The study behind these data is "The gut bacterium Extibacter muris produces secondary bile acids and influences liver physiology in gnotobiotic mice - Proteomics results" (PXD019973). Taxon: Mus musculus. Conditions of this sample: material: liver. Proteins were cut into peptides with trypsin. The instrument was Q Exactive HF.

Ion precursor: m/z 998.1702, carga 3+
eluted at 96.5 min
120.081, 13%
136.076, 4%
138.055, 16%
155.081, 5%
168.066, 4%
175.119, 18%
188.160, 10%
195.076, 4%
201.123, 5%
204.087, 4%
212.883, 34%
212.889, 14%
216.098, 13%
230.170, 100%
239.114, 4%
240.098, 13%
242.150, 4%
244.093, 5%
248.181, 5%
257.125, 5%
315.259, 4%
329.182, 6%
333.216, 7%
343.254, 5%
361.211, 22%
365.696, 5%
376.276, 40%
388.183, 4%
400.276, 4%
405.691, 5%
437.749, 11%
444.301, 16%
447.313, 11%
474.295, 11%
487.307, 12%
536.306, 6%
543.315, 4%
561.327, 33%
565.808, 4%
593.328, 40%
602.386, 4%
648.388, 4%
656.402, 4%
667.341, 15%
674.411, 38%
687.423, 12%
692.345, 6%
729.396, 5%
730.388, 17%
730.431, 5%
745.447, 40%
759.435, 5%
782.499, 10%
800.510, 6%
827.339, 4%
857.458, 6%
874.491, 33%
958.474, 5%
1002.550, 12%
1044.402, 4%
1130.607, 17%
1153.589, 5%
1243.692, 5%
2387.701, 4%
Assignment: [+229.1629]-MLSLAEQQLVDC[+57.0215]AQAFNNHGC[+57.0215]K[+229.1629] (almost certain)
Modified residues: a TMT 6/10/11-plex tag on the N-terminus, carbamidomethylation on C12, carbamidomethylation on C21 and a TMT 6/10/11-plex tag on K22
Formula: C121[13C]8H208N34[15N]2O39S3
Mass error: +3.9 ppm
Share of listed intensity explained: 58%
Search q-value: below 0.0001
Species: Mus musculus
Precursor neutral mass: 2991.489 Da
Assignments:
120.081,imm F
201.123,internal LS
230.170,whole tag
242.150,internal QL
257.125,internal QQ
333.216,a1
361.211,b1
365.696,y4++
376.276,y1
474.295,b2
536.306,y2
543.315,b3-H2O
561.327,b3
593.328,y3
656.402,b4-H2O
674.411,b4
730.388,y4
745.447,b5
874.491,b6
958.474,y6
1002.550,b7
1130.607,b8
1243.692,b9